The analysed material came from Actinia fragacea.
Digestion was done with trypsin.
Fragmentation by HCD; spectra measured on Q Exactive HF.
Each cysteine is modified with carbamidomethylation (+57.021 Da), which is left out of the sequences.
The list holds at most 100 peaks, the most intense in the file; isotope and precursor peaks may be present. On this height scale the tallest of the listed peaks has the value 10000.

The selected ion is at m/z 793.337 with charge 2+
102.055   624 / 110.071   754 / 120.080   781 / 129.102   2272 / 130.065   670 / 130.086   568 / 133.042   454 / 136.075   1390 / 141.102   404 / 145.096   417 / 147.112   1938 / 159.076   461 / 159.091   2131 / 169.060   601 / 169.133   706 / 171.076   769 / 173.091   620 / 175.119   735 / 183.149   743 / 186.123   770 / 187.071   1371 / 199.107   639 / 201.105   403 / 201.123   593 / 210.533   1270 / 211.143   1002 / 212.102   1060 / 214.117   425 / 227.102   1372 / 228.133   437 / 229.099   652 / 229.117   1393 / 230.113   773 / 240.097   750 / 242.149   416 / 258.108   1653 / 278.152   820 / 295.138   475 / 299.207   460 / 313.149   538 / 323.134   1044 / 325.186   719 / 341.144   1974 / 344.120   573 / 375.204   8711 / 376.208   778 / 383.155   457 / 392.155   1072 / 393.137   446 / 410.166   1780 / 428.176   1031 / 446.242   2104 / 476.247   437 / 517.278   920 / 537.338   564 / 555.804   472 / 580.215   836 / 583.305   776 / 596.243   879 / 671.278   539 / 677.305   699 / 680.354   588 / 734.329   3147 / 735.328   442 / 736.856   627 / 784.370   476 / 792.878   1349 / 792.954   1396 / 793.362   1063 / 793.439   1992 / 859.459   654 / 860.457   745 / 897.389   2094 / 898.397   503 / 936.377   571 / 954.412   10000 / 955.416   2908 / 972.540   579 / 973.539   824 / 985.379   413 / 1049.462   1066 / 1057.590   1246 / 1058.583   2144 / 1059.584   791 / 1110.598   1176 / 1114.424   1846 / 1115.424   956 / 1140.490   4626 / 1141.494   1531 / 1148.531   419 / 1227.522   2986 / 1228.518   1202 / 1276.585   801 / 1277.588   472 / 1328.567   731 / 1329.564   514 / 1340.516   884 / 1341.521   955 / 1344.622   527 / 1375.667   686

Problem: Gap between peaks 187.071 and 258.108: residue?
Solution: Delta = 71.037; match: alanine (A) (residue mass 71.037).

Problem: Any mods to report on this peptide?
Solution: No reportable modification.

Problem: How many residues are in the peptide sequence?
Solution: A total of 15 residues.

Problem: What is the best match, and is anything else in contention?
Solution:
- EGATSWGYGCAAPMK - 0.99

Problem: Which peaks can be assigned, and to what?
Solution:
147.112 → y1
278.152 → y2
375.204 → y3
446.242 → y4
517.278 → y5
677.305 → y6
734.329 → y7
897.389 → y8
954.412 → y9
1140.490 → y10
1227.522 → y11
1328.567 → y12
187.071 → b2
258.108 → b3
129.102 → y1-18
130.086 → y1-17
169.060 → b2-18
240.097 → b3-18
341.144 → b4-18
428.176 → b5-18
671.278 → b7-18
102.055 → a1
159.076 → a2
230.113 → a3
145.096 → internal AT-28
173.091 → internal AT
201.105 → internal PM-28
229.099 → internal PM
133.042 → imm C(cam)
136.075 → imm Y
159.091 → imm W
376.208 → y3+i
735.328 → y7+i
898.397 → y8+i
955.416 → y9+i
1141.494 → y10+i
1228.518 → y11+i
1329.564 → y12+i